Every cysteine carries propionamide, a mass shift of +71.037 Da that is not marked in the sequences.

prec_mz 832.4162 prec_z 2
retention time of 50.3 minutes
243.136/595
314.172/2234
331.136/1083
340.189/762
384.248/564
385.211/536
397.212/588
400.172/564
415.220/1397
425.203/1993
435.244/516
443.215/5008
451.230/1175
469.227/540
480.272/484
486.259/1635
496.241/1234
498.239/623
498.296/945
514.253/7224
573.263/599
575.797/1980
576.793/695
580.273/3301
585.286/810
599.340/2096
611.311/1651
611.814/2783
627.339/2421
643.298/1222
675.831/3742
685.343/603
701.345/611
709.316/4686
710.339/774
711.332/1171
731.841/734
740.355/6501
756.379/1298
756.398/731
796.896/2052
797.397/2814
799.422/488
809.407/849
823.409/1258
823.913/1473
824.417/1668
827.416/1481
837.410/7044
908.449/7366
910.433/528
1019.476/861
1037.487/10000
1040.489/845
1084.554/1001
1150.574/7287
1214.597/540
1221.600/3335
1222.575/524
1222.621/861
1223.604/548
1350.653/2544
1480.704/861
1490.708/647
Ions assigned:
internal-LE	243.136
b(3)	314.172
internal-ALEA	385.211
a(4)	415.220
b(4)-H2O	425.203
b(4)	443.215
y(3)	451.230
a(5)	486.259
b(5)-H2O	496.241
b(5)	514.253
y(9)²⁺	575.797
y(4)	580.273
a(6)	599.340
y(10)²⁺	611.311
b(6)	627.339
y(11)²⁺	675.831
y(5)	709.316
y(12)-NH3²⁺	731.841
y(12)²⁺	740.355
b(7)	756.379
y(13)²⁺	796.896
y(13)²⁺ iso1	797.397
a(8)	799.422
b(8)-H2O	809.407
prec-H2O²⁺	823.409
prec-H2O²⁺ iso1	823.913
prec-H2O²⁺ iso2	824.417
b(8)	827.416
y(6)	837.410
y(7)	908.449
y(8)-H2O	1019.476
y(8)	1037.487
b(10)	1084.554
y(9)	1150.574
y(11)	1350.653
Best candidate: ALEEALEAKEEFER
P(correct): 0.99
Calculated monoisotopic mass: 1662.8101 Da; Explained intensity: 80%; Bond coverage: 11 of 13; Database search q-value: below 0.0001; From protein: Myosin-10 (MYH10, P35580); Observed mass: 1662.818 Da; Order not shown by the fragments: F12-R14

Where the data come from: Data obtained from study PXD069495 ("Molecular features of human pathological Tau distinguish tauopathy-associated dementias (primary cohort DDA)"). Material from Homo sapiens was analysed. Conditions of this sample: material: cerebral cortex; clinical group: Alzheimer disease; extract: sarkosyl-insoluble fraction. The proteins were cleaved with trypsin. Instrument = timsTOF Pro.